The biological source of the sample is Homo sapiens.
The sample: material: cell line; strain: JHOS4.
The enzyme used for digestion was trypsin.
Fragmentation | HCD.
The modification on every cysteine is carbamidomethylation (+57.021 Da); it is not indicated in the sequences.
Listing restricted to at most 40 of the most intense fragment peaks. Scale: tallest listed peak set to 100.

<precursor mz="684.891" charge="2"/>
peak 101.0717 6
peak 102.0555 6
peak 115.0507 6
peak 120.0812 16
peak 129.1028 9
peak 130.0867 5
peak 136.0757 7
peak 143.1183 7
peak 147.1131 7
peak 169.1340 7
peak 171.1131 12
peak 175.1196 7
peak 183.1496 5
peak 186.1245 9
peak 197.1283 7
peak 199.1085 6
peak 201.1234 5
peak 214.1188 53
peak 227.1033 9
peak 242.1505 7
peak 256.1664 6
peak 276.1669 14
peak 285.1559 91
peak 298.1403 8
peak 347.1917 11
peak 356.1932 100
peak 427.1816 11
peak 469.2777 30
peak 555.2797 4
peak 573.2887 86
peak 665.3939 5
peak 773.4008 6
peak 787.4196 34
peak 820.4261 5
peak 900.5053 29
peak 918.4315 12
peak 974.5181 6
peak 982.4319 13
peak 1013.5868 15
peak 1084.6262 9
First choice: (+43.01)-AVAALLTIPEAEK
Assignment confidence: 0.99
Other possibilities: none
Matched intensity: 83%
Measured neutral mass: 1367.767 Da
Order taken from the database: T7-I8, P9-E10, A11-E12
Ion assignments: 102.0555 Imm-E, 115.0507 b1, 129.1028 y1-H2O, 130.0867 y1-NH3, 143.1183 internal VA-CO, 147.1131 y1, 171.1131 internal VA, 186.1245 a2, 199.1085 internal PE-CO, 214.1188 b2, 227.1033 internal PE, 242.1505 internal VAA, 256.1664 internal AAL, 285.1559 b3, 298.1403 internal PEA, 347.1917 y3, 356.1932 b4, 427.1816 internal PEAE, 469.2777 b5, 555.2797 y5-H2O, 573.2887 y5, 665.3939 b7-H2O, 787.4196 y7, 900.5053 y8, 1013.5868 y9, 1084.6262 y10